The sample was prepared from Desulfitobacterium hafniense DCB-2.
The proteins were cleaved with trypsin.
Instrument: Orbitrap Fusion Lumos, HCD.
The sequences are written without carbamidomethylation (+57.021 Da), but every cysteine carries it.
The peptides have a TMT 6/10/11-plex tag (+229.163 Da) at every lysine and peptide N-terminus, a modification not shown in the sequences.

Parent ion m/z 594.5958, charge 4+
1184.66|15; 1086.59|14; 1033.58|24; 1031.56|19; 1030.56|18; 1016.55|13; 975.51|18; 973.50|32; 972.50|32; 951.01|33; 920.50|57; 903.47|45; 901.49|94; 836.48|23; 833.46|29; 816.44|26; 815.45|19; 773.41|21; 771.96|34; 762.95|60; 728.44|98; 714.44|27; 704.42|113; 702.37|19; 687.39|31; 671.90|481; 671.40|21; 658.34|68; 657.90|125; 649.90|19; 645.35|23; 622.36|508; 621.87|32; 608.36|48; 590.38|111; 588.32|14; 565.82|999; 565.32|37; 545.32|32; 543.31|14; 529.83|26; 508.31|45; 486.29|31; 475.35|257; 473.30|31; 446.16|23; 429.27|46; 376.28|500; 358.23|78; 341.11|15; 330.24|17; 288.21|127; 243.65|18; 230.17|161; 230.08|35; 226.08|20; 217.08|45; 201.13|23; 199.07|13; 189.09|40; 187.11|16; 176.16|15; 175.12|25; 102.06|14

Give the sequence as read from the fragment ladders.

Given a precursor m/z of 594.5958 and a charge of 4+, the neutral mass equals 2374.354 Da.

y fragments, read from the C-terminus, starting with one water and one proton (19.018):
y1 376.28: +357.26 = K(+229.16)
y2 475.35: +99.07 = V
y3 590.38: +115.03 = D
y4 704.42: +114.04 = N
y5 833.46: +129.04 = E
y6 920.50: +87.04 = S
y7 1033.58: +113.08 = L/I
What remains between the final y ion and the whole peptide (MH+)? 1341.78 = an unassigned stretch

b ions, from the N-terminus, starting at a proton (1.007):
b1 358.23: +357.22 = Q with the terminal +229.16
b2 429.27: +71.04 = A
b3 486.29: +57.02 = G
b4 543.31: +57.02 = G
b5 658.34: +115.03 = D

The complement of y 1033.58 lies 684.45 from b 658.34: an unassigned stretch

What the steps support is QAGGD[684.45]LSENDVK; they leave the rest open. I and L are not distinguished.

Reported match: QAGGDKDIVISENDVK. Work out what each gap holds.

K(+229.16)DIV accounts for the 684.45 gap (calc. 684.437).
Total: 2374.331 Da calculated, 2374.354 Da from the precursor.

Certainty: 99%
Peak identities:
102.06  Imm-E
189.09  int. SE-CO
199.07  int. SE-H2O
201.13  int. IS
217.08  int. SE
230.08  int. ND
230.17  intact tag
330.24  a1
358.23  b1
376.28  y1
429.27  b2
446.16  int. SEND
473.30  int. DK
475.35  y2
486.29  b3
508.31  b6 2+
543.31  b4
565.82  b7 2+
588.32  int. DKD
590.38  y3
622.36  b8 2+
645.35  int. GDKD
658.34  b5
671.90  b9 2+
687.39  y4-NH3
704.42  y4
728.44  b10 2+
762.95  b11-H2O 2+
771.96  b11 2+
815.45  y5-H2O
816.44  y5-NH3
833.46  y5
836.48  b12 2+
903.47  y6-NH3
920.50  y6
951.01  b14 2+
1016.55  y7-NH3
1033.58  y7